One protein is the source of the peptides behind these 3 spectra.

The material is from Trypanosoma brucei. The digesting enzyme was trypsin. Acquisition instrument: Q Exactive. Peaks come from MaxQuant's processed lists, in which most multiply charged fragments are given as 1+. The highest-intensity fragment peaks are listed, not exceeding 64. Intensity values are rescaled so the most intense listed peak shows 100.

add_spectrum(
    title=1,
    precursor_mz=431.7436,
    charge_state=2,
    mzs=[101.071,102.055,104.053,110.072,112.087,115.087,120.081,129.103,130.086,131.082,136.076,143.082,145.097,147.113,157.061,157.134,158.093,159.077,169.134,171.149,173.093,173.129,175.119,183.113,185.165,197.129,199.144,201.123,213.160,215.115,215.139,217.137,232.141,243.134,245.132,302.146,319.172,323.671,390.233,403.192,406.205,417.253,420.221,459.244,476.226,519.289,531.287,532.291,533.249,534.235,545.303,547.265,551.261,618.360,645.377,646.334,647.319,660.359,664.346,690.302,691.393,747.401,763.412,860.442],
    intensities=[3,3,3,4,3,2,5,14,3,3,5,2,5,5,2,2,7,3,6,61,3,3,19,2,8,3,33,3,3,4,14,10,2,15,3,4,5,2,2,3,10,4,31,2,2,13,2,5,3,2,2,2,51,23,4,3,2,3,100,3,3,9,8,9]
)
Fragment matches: 104.053 imm(M), 112.087 imm(R-17), 158.093 y(1)-17, 171.149 a(2), 175.119 y(1), 185.165 int VI-28, 199.144 b(2), 213.160 int VI, 215.115 y(2)-17, 217.137 int IM-28, 232.141 y(2), 245.132 int IM, 302.146 y(3)-17, 319.172 y(3), 323.671 y(6)-18^2+, 403.192 y(4)-17, 420.221 y(4), 533.249 y(5)-18, 534.235 y(5)-17, 551.261 y(5), 646.334 y(6)-18, 647.319 y(6)-17, 664.346 y(6), 763.412 y(7)
Suggested sequence: VVIMTSGR 99%

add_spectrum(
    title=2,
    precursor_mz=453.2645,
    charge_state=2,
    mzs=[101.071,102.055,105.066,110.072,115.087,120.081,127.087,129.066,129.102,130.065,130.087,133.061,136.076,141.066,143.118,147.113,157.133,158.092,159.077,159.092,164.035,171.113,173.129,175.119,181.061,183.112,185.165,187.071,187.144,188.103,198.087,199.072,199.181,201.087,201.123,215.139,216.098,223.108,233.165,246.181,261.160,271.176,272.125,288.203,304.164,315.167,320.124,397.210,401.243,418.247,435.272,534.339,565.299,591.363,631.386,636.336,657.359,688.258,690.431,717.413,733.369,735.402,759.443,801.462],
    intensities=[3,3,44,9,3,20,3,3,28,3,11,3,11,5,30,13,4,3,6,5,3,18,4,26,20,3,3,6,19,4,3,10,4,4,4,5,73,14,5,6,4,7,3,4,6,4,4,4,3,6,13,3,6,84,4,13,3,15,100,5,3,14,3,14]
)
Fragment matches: 101.071 imm(Q), 120.081 imm(F), 158.092 y(1)-17, 175.119 y(1), 188.103 a(2), 198.087 b(2)-18, 199.072 b(2)-17, 216.098 b(2), 233.165 int FL-28, 261.160 int FL, 271.176 y(2)-17, 288.203 y(2), 304.164 int GVF, 315.167 b(3), 418.247 y(3)-17, 435.272 y(3), 534.339 y(4), 591.363 y(5), 690.431 y(6), 801.462 y(7)-17
Suggested sequence: SQVGVFLR 99%

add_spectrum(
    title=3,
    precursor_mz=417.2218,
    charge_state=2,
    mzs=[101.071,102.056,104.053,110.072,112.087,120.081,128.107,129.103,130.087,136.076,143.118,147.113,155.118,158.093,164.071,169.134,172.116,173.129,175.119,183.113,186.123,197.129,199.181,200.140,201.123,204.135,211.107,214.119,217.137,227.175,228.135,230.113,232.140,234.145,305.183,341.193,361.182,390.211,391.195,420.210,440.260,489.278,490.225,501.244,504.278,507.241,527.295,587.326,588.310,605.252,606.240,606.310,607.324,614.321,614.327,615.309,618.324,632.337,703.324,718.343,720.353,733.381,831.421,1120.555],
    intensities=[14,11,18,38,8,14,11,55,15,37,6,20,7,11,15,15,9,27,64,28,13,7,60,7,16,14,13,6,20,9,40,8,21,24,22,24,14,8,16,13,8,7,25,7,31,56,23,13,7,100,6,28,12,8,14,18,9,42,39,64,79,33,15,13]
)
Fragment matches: 129.103 y(1)-18, 130.087 y(1)-17, 147.113 y(1), 200.140 a(2), 211.107 b(2)-17, 228.135 b(2), 234.145 y(2), 305.183 y(3), 420.210 y(4), 507.241 y(5), 606.310 y(6), 703.324 y(7)-17, 720.353 y(7)
Suggested sequence: INVSDASK 99%

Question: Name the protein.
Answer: 60S ribosomal protein L27, putative (Tb11.01.7535, Q381J6).

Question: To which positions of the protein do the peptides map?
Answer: VVIMTSGR (9-16), SQVGVFLR (65-72), INVSDASK (96-103).

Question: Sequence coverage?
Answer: Covered: 24 of 133 residues = 18%.